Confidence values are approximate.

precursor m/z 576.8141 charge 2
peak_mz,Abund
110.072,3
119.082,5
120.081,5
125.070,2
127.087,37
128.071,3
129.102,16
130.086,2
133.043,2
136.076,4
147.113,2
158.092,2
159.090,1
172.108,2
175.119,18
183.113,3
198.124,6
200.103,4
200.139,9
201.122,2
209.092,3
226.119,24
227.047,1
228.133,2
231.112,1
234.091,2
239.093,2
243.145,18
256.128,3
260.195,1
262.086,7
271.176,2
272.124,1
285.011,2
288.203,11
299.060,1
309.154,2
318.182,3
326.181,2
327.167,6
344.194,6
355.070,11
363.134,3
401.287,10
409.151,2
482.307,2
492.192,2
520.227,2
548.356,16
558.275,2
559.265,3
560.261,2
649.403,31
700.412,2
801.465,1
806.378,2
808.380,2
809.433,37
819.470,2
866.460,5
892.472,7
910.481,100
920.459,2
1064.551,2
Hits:
* (carb)-AKTC(cam)TFILR [0.99]
Formula: C50H85N15O14S
Matched intensity: 65%
Bond coverage: 7 of 8
Protein's organism: Homo sapiens
Order not shown by the fragments: A1-K2
Peaks accounted for:
y1	175.119
y2	288.203
y3	401.287
y4	548.356
y5	649.403
y6	809.433
y7	910.481
b2	243.145
b3	344.194
y1-NH3	158.092
y2-NH3	271.176
y7-H2O	892.472
b2-NH3	226.119
b3-H2O	326.181
b3-NH3	327.167
TC(cam)-CO internal	234.091
TC(cam) internal	262.086
TC(cam)T internal	363.134
C(cam)TF internal	409.151
imm F	120.081
imm C(cam)	133.043

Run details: The analysed material came from Homo sapiens. Proteins were cut into peptides with trypsin. Fragmentation = HCD.